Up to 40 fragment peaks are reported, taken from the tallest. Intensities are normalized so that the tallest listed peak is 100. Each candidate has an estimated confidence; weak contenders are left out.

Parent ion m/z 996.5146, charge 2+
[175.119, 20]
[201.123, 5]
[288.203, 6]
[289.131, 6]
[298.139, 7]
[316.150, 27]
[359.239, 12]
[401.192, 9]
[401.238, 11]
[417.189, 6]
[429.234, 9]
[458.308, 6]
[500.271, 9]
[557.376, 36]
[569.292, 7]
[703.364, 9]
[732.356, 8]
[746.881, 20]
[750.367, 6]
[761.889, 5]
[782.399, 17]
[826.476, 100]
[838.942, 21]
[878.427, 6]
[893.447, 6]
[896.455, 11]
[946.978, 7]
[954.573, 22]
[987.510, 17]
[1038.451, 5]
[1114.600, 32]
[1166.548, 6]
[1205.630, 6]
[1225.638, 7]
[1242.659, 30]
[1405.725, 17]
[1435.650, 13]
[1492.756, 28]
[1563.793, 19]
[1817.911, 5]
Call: VTDIASYQC(+57.02)KPGDVVAIR - 99%
PTMs: carbamidomethylation on C9
Chemical formula: C86H142N24O28S
Precursor error: +0.0 ppm
Explained intensity: 96%
Observed mass: 1991.015 Da
Residues whose order the peaks leave open: P11-D13
Annotated peaks:
y1+ 175.119
y2+ 288.203
y3+ 359.239
y4+ 458.308
y5+ 557.376
y8+ 826.476
y9+ 954.573
y10+ 1114.600
y11+ 1242.659
y12+ 1405.725
y12++ 703.364
y13+ 1492.756
y13++ 746.881
y14+ 1563.793
y14++ 782.399
y15++ 838.942
y16++ 896.455
y17++ 946.978
b2+ 201.123
b3+ 316.150
b4+ 429.234
b5+ 500.271
b7+ 750.367
b8+ 878.427
b9+ 1038.451
b10+ 1166.548
b13+ 1435.650
b17+ 1817.911
y11-NH3+ 1225.638
b3-H2O+ 298.139
b6-H2O+ 569.292
b7-H2O+ 732.356
a4+ 401.238
precursor-H2O++ 987.510
int C(+57.02)K 289.131
int QC(+57.02)K 417.189

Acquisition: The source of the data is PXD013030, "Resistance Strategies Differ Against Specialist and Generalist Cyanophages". Experimental condition: organism: Synechococcus; treatment: uninfected. Cleavage enzyme: trypsin. The measurements used Q Exactive as the mass spectrometer and HCD for fragmentation.